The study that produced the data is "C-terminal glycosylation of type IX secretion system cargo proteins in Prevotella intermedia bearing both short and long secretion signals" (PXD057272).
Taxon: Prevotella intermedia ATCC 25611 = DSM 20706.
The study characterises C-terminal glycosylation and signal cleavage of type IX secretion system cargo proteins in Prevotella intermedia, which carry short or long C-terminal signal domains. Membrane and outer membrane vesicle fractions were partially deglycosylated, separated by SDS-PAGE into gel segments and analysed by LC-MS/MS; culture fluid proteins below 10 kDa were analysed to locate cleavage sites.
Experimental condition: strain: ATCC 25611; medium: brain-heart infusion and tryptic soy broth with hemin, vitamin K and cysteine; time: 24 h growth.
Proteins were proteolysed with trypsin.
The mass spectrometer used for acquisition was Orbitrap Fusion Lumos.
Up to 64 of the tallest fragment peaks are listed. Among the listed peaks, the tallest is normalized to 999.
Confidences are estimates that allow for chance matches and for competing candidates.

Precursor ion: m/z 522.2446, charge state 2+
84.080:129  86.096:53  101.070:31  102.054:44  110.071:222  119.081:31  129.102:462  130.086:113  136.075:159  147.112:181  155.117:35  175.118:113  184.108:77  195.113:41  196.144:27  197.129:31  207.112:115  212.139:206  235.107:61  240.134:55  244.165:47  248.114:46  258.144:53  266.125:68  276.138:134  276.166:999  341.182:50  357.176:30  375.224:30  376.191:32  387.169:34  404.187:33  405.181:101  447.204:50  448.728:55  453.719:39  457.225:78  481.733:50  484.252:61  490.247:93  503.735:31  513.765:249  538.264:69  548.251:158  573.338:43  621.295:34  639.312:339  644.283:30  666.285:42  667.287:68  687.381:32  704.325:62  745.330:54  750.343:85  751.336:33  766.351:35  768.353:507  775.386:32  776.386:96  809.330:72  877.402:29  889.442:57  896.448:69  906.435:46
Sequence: M[Oxidation]KETFDTR, 99%
Monoisotopic mass: 1042.4753 Da; Precursor mass error: -0.7 ppm; Share of listed intensity explained: 48%; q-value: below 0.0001; Precursor neutral mass: 1042.475 Da
Peak labels: 84.080 K-NH3 immonium | 102.054 E immonium | 175.118 y1 | 212.139 b2-CH4SO | 276.138 b2 | 276.166 y2 | 341.182 b3-CH4SO | 387.169 b3-H2O | 405.181 b3 | 448.728 y7 2+ | 490.247 precursor-CH4SO 2+ | 538.264 y4 | 621.295 y5-H2O | 639.312 y5 | 704.325 b6-CH4SO | 750.343 y6-H2O | 768.353 y6 | 896.448 y7